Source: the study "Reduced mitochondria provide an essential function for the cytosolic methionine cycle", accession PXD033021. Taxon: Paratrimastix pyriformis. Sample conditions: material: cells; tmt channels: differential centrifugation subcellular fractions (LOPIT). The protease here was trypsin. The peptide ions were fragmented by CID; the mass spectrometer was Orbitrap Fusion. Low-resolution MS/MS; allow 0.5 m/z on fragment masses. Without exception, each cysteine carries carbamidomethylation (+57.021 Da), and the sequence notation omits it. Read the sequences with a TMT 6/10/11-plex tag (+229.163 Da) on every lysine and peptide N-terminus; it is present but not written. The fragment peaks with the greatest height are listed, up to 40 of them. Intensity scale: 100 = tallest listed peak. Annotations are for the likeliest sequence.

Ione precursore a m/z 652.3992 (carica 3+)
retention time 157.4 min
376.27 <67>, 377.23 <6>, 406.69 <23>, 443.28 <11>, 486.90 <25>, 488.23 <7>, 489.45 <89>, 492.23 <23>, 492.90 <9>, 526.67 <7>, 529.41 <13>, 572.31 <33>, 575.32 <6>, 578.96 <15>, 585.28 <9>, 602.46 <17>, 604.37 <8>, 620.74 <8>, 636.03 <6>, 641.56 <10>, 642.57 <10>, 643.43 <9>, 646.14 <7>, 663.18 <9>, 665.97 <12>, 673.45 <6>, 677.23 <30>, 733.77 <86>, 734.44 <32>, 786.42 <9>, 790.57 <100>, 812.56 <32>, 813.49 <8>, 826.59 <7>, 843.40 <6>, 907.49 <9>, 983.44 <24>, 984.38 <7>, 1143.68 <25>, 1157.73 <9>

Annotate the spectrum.
376.27,y1
377.23,y1 M+1
486.90,y6 2+
489.45,y2
492.23,b7 2+
572.31,b8 2+
602.46,y3
620.74,b9 2+
677.23,b10 2+
733.77,b11 2+
790.57,b12 2+
812.56,y5
813.49,y5 M+1
983.44,b7
984.38,b7 M+1
1143.68,b8

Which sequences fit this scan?
PVPFDVVCPLLLK (99%)